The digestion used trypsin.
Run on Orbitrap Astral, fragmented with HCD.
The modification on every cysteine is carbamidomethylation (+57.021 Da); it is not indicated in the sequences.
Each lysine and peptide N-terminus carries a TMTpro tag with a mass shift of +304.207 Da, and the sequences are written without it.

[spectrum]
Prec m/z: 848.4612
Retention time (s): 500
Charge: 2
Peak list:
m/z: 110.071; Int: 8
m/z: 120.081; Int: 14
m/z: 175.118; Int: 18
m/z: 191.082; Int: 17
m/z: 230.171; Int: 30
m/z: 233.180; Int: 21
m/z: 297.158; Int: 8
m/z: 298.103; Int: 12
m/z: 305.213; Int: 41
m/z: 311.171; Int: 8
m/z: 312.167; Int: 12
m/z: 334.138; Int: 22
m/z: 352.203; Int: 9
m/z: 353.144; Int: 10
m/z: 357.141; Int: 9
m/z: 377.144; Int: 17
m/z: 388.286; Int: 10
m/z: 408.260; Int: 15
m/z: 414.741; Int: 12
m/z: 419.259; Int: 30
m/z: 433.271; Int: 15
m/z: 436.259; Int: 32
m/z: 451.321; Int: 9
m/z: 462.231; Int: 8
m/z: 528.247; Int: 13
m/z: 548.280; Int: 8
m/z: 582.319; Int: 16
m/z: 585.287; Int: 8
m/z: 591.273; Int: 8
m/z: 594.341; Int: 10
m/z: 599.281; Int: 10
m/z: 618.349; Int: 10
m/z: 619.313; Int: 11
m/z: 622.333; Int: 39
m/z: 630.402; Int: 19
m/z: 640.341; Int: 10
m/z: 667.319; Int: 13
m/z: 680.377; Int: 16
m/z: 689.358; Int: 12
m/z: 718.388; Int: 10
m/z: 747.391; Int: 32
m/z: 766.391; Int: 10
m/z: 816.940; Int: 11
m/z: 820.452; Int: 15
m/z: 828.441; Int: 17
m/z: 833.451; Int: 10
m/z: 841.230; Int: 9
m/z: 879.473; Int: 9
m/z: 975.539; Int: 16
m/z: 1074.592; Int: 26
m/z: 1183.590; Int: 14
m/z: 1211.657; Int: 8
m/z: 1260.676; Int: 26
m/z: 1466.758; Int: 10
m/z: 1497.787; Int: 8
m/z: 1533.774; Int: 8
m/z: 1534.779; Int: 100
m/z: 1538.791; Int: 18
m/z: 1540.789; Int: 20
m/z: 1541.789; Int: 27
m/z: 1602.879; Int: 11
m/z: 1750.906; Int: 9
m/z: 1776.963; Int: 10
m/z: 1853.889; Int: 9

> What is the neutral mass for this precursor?
The neutral mass is 1694.908 Da, from (m/z − 1.00728) × 2.

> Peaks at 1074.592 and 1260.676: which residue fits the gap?
The residue mass of tryptophan (W) is 186.079, which matches the gap of 186.084.

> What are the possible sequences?
  MWVTGVVTQGASR (secure, 99%)

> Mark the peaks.
305.21 = intact tag | 622.33 = b2 | 436.26 = b1 | 1074.59 = y11 | 1260.68 = y12 | 175.12 = y1 | 975.54 = y10 | 408.26 = a1 | 619.31 = y6 | 718.39 = y7 | 594.34 = a2 | 879.47 = b5

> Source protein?
Lactadherin (MFGE8, Q08431), residues 136 to 148.

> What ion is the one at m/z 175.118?
The signal at m/z 175.118 corresponds to y1, namely the last residue (R), charge 1+.